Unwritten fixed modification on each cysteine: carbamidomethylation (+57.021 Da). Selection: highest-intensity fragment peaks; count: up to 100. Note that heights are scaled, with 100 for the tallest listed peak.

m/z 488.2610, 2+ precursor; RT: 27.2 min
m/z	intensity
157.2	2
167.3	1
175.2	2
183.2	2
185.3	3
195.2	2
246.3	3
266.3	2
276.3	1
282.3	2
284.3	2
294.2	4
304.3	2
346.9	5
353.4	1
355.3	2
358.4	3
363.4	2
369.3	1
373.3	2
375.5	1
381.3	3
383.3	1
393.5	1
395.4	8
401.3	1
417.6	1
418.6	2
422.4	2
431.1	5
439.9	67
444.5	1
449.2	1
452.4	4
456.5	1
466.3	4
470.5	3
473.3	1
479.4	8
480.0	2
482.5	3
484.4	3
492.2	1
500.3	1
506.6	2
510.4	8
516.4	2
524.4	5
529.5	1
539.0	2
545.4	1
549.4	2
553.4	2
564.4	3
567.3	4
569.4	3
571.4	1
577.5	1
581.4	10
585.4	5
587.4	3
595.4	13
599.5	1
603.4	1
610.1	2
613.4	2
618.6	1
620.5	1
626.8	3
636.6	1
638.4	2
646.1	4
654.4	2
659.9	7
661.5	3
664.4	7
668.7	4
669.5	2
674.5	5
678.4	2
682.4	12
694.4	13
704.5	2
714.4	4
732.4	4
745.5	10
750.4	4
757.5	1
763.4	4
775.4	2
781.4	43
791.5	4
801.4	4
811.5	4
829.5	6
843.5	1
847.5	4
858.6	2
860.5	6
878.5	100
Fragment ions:
ion	m/z
y2	294.2
y3	395.4
y4	524.4
y5	595.4
y6	694.4
y7	781.4
y8	878.5
y8²⁺	439.9
b2	195.2
b3	282.3
b4	381.3
b5	452.4
b6	581.4
b7	682.4
b8	829.5
y7-H2O	763.4
y8-H2O	860.5
b7-H2O	664.4
b8-H2O	811.5
a8	801.4
parent-H2O²⁺	479.4
Proposed peptides:
  PPSVAETFK | 99%
Modified residues: none; Elemental formula: C45H70N10O14; Calculated monoisotopic mass: 974.5073 Da; Explained intensity: 63%; Backbone bonds with an ion: 8 of 8; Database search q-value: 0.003; Measured neutral mass: 974.507 Da; Termini: one end was not made by the enzyme

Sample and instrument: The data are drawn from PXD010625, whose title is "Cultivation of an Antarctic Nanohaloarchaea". The sample: run type: fraction series; organism: Candidatus Nanohaloarchaeum antarcticus with Halorubrum lacusprofundi (enrichment co-culture); material: cells (whole cell protein extract); extract: SDS-PAGE gel slice, in-gel trypsin digest; fraction: gel slice 52-95 kDa. Proteolysis: trypsin. The measurements were made on Orbitrap Fusion Lumos. Fragment masses are of low resolution, good to about 0.5 m/z.